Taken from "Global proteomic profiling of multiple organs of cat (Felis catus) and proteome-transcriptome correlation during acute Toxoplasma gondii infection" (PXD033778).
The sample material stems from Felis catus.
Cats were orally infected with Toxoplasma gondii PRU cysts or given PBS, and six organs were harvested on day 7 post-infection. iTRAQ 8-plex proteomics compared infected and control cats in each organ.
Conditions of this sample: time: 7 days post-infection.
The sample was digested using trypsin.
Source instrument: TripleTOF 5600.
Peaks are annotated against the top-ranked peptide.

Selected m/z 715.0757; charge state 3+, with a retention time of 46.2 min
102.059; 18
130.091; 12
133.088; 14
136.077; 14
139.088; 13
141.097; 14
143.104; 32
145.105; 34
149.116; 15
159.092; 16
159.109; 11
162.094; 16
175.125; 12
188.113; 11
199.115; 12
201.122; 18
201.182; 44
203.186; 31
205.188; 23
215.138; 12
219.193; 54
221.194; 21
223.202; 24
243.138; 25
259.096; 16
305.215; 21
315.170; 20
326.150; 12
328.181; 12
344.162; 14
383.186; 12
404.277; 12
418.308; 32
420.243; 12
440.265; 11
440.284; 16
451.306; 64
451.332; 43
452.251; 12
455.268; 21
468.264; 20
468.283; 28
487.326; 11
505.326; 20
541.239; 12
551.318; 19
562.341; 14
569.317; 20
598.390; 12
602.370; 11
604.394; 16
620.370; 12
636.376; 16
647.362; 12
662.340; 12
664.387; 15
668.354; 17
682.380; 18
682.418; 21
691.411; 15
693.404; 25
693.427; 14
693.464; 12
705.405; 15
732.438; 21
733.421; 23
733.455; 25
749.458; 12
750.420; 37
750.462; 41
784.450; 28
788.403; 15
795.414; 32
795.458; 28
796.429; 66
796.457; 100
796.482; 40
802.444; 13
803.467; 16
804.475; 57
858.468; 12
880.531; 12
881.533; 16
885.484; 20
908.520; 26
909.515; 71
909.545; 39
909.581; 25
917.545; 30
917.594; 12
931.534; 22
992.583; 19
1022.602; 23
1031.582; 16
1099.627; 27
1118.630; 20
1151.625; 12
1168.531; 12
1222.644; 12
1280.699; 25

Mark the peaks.
- y4, 693.427
- y5, 750.462
- y7, 992.583
- b1, 468.283
- b2, 569.317
- b3, 682.418
- b4, 796.457
- b5, 909.545
- b8, 1280.699
- y5-NH3, 733.421
- b2-H2O, 551.318
- a1, 440.284
- imm. Y, 136.077
- tag ion, 305.215

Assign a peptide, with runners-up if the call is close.
(itraq8)-YTLNILEEIGGGQK(itraq8)
Confidence in the match: firm

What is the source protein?
Lymphocyte cytosolic protein 1 (LCP1, A0ABI7ZKA3), residues 626 to 639.

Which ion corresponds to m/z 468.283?
mz=468.283; ion=b1; description=the first residue (Y), charge 1+

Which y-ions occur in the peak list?
y4, y5 and y7.

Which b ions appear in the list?
b1, b2, b3, b4, b5 and b8.